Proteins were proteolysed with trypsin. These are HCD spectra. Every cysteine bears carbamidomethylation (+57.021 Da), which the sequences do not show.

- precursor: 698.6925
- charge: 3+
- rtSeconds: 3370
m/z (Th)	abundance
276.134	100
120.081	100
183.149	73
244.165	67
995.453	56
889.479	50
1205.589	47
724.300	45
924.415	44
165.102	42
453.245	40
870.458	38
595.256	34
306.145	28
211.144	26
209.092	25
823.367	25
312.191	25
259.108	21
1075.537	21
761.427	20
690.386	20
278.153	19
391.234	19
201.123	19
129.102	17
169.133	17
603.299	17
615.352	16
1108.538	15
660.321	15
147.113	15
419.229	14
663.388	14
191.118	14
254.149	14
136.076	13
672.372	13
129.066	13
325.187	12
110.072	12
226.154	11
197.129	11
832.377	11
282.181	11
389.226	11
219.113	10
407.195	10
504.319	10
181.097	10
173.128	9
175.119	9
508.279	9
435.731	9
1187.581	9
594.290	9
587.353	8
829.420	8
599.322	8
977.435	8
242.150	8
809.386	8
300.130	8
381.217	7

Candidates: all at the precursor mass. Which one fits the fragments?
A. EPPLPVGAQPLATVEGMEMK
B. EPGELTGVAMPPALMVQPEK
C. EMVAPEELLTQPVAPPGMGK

A, peptide EPPLPVGAQPLATVEGMEMK.

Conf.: 0.99
Assignments: 129.102 [y1-H2O], 147.113 [y1], 209.092 [b2-H2O], 254.149 [internal-PVG], 278.153 [y2], 282.181 [internal-PLA], 306.145 [b3-H2O], 325.187 [internal-PVGA], 407.195 [y3], 419.229 [b4-H2O], 453.245 [internal-PVGAQ], 504.319 [internal-PPLPV], 594.290 [y11-H2O 2+], 595.256 [y5], 603.299 [y11 2+], 615.352 [b6-H2O], 672.372 [b7-H2O], 690.386 [b7], 724.300 [y6], 823.367 [y7], 829.420 [y16 2+], 889.479 [b9], 924.415 [y8], 977.435 [y9-H2O], 995.453 [y9], 1108.538 [y10], 1187.581 [y11-H2O], 1205.589 [y11]